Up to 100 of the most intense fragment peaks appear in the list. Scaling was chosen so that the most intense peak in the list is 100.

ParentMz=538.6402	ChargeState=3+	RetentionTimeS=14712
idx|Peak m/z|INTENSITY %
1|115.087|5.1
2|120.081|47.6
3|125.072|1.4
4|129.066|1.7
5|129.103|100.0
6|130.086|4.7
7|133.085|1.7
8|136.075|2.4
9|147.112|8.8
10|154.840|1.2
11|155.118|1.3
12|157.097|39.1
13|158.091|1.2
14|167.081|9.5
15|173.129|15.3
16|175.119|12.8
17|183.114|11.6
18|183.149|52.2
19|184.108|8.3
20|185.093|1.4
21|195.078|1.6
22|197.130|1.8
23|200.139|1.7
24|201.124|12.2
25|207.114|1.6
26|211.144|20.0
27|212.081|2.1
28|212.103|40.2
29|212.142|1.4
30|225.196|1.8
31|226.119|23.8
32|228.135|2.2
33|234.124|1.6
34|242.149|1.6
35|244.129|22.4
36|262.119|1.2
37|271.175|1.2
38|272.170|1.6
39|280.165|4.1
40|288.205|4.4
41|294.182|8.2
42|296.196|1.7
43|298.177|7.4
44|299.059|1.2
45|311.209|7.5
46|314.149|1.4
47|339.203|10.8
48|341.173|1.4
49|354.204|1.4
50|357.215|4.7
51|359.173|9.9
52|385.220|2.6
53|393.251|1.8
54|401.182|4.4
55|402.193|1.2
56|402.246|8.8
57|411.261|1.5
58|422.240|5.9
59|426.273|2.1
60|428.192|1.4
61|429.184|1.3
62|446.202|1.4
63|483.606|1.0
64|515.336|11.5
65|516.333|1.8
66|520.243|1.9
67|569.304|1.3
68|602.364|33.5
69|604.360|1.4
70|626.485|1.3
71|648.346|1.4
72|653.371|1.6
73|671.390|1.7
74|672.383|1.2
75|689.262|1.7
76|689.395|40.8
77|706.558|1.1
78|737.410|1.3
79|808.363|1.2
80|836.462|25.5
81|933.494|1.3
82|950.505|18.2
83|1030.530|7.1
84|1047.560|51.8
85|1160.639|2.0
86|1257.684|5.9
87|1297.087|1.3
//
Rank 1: [+43.0058]-ISLPLPNFSSLNLR
Estimated confidence: almost certain, 99%
Molecular formula: C73H120N20O21
Mass error: +3.1 ppm
Share of listed intensity explained: 86%
Source protein: Vimentin (VIM, P08670)
Precursor neutral mass: 1612.899 Da
Residues whose order the peaks leave open: none
What each peak is: 175.12: y(1); 288.21: y(2); 402.25: y(3); 515.34: y(4); 602.36: y(5); 689.40: y(6); 836.46: y(7); 950.51: y(8); 1047.56: y(9); 1160.64: y(10); 1257.68: y(11); 157.10: b(1); 244.13: b(2); 357.22: b(3); 158.09: y(1)-NH3; 271.18: y(2)-NH3; 385.22: y(3)-NH3; 671.39: y(6)-H2O; 1030.53: y(9)-NH3; 226.12: b(2)-H2O; 339.20: b(3)-H2O; 129.10: a(1); 173.13: SL-CO internal; 183.11: SL-H2O internal; 183.15: LP-CO internal; 184.11: PN-CO internal; 200.14: LN-CO internal; 201.12: SL internal; 211.14: LP internal; 212.10: PN internal; 228.14: LN internal; 234.12: NF-CO internal; 262.12: NF internal; 280.17: SLP-H2O internal; 298.18: SLP internal; 359.17: PNF internal; 411.26: SLPL internal; 422.24: PLPN internal; 446.20: PNFS internal; 120.08: imm F

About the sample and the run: Species: Homo sapiens. Conditions of this sample: material: cell line; strain: HEYA8. Proteolytic enzyme: trypsin. Spectra were acquired by HCD fragmentation.